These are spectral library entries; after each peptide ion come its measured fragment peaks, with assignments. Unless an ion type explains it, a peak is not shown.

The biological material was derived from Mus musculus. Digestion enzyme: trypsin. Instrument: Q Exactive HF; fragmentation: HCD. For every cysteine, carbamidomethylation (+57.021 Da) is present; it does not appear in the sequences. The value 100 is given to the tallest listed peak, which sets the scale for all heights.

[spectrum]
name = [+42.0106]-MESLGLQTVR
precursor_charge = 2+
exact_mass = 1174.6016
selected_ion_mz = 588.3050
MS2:
- (146.063 30) a1
- (158.092 6) y1-NH3
- (171.111 5) internal LG
- (173.127 17) internal SL-CO
- (174.058 42) b1
- (175.118 40) y1
- (183.112 4) internal SL-H2O
- (189.086 4) internal ES-CO
- (199.071 30) internal ES-H2O
- (201.122 18) internal SL
- (217.080 5) internal ES
- (242.149 3) internal LQ
- (258.143 4) internal SLG
- (274.187 4) y2
- (303.099 25) b2
- (358.208 3) y3-NH3
- (372.122 35) b3-H2O
- (375.232 13) y3
- (390.131 6) b3
- (485.202 3) b4-H2O
- (503.289 25) y4
- (616.373 18) y5
- (673.398 100) y6
- (786.486 18) y7
- (873.512 25) y8
- (984.540 3) y9-H2O
- (1002.546 12) y9
ID confidence: very strong

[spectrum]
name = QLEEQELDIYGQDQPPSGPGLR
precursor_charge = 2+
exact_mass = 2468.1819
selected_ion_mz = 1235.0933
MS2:
- (175.118 18) y1
- (186.088 4) internal GQ
- (214.155 7) a2
- (224.138 4) b2-H2O
- (225.123 8) b2-NH3
- (226.116 6) internal QP
- (241.081 6) internal EE-H2O
- (242.149 16) b2
- (258.107 17) internal EQ
- (259.092 5) internal EE
- (353.180 4) b3-H2O
- (354.166 7) b3-NH3
- (369.139 15) internal EEQ-H2O
- (371.191 5) b3
- (387.152 15) internal EEQ
- (442.273 15) y4
- (482.220 13) b4-H2O
- (483.208 7) b4-NH3
- (486.217 6) internal QELD
- (499.297 16) y5
- (500.230 6) b4
- (683.384 15) y7
- (739.312 7) b6-H2O
- (740.308 18) b6-NH3
- (763.402 5) y8-NH3
- (780.434 100) y8
- (891.463 7) y9-NH3
- (908.490 31) y9
- (967.437 5) b8-H2O
- (968.428 6) b8-NH3
- (985.443 6) b8
- (1023.515 8) y10
- (1151.565 6) y11
- (1208.599 42) y12
- (1371.658 53) y13
- (1484.723 18) y14
- (1599.773 28) y15
- (1712.830 15) y16
- (1841.882 6) y17
ID confidence: very strong